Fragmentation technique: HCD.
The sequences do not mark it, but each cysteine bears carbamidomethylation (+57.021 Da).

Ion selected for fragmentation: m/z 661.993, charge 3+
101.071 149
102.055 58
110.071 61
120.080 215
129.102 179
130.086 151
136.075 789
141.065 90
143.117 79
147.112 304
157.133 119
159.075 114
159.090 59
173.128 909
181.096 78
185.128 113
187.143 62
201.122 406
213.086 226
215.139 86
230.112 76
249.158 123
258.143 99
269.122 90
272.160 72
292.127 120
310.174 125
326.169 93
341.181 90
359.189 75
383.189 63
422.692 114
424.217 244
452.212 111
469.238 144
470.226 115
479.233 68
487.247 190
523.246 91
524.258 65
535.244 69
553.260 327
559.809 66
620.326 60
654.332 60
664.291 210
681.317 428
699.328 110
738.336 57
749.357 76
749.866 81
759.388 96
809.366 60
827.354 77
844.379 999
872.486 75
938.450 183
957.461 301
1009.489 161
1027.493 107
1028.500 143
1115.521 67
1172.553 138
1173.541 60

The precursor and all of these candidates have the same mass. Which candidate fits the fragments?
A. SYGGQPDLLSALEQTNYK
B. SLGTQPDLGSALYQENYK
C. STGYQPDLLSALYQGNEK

Choice B, SLGTQPDLGSALYQENYK. Looking at matched b and y ions, we get 3 for A, 19 for B and 3 for C.

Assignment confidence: near certain
Assigned peaks: 844.379: y6, 173.128: a2, 136.075: immonium Y, 681.317: y5, 201.122: b2, 553.260: y4, 147.112: y1, 957.461: y7, 424.217: y3, 213.086: internal-PD, 664.291: y5-NH3, 487.247: b5, 938.450: b10-H2O, 129.102: y1-H2O, 1009.489: b11-H2O, 130.086: y1-NH3, 101.071: immonium Q, 469.238: b5-H2O, 1028.500: y8, 1172.553: y10, 310.174: y2, 292.127: internal-YQ, 157.133: internal-AL-CO, 470.226: b5-NH3, 422.692: y6++, 159.075: internal-GT, 185.128: internal-AL, 699.328: b7, 1027.493: b11, 258.143: b3, 326.169: internal-PDL, 141.065: internal-GT-H2O, 341.181: b4-H2O, 827.354: y6-NH3, 749.357: y13++, 230.112: internal-TQ, 359.189: b4, 272.160: internal-LGT, 535.244: y4-H2O, 479.233: y7++, 1115.521: y9, 383.189: internal-PDLG, 102.055: immonium E